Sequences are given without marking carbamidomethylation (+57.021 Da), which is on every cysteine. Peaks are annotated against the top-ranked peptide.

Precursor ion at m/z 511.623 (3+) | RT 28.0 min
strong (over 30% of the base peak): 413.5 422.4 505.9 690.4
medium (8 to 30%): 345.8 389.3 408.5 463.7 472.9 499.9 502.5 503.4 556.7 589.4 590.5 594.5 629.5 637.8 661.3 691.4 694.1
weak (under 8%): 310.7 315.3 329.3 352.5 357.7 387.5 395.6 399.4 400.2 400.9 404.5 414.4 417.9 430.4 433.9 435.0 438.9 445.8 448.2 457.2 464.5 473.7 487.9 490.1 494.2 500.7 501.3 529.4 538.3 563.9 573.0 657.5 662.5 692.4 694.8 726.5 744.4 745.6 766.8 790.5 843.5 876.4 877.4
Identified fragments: precursor-18^3+ (505.9), y6 (690.4), b8^2+ (422.4), b8-18^2+ (413.5), y6 isotope (691.4), b9^2+ (472.9), y5 (589.4), b12^2+ (629.5), y4 (502.5), y6^2+ (345.8), b13^2+ or y13-18^2+ (694.1), y3 (389.3), y5 isotope (590.5), b7 (744.4), y8^2+ (438.9), b3 (329.3), b8 (843.5), b7-18 (726.5)
Best hit: KLSQAESVTSLLEK (confident)
Modifications: none
Formula: C66H117N17O24
Matched intensity: 61%
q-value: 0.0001
Source protein: 33 kDa chaperonin (hslO, A0ABT5UTP3)
Taxon: Eubacterium limosum
Measured neutral mass: 1531.847 Da

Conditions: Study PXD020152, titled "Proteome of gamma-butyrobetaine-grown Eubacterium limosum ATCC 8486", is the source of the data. Sample: Eubacterium limosum. Experimental condition: strain: ATCC 8486; genome: CP019962.1; material: cells; treatment: gamma-butyrobetaine as growth substrate; dose: 50 mM; medium: defined anaerobic low salt medium. The proteins underwent trypsin digestion. Mass spectrometer: Orbitrap Fusion. MS2 resolution: low (0.5 m/z tolerance).